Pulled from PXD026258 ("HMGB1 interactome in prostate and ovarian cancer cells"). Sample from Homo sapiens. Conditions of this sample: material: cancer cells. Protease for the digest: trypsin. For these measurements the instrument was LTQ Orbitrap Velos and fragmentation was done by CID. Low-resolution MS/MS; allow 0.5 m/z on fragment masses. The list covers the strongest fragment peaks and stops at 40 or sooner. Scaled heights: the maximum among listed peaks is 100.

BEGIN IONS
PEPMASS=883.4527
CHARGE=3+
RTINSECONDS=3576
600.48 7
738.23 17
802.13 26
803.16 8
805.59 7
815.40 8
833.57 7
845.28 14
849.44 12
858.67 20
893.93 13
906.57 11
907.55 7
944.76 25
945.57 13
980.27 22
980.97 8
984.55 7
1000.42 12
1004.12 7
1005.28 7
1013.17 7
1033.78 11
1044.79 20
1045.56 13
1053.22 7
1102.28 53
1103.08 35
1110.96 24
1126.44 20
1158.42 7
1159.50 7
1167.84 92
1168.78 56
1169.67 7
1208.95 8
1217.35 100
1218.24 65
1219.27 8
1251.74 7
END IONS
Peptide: SQVMDEATALQLREGLTSIEEVTK
Confidence: 99%
PTMs: none
Monoisotopic mass: 2647.3375 Da
Explained intensity: 56%
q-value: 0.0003
Precursor neutral mass: 2647.336 Da
Fragment annotation: {"738.23": "y13++", "802.13": "y14++", "805.59": "y7", "815.40": "b15++", "845.28": "b8-NH3", "849.44": "y15-H2O++", "858.67": "y15++", "893.93": "y16++", "906.57": "y8", "907.55": "y8 iso1", "944.76": "y17++", "980.27": "y18++", "1044.79": "y19++", "1102.28": "y20++", "1167.84": "y21++", "1217.35": "y22++", "1251.74": "b23++"}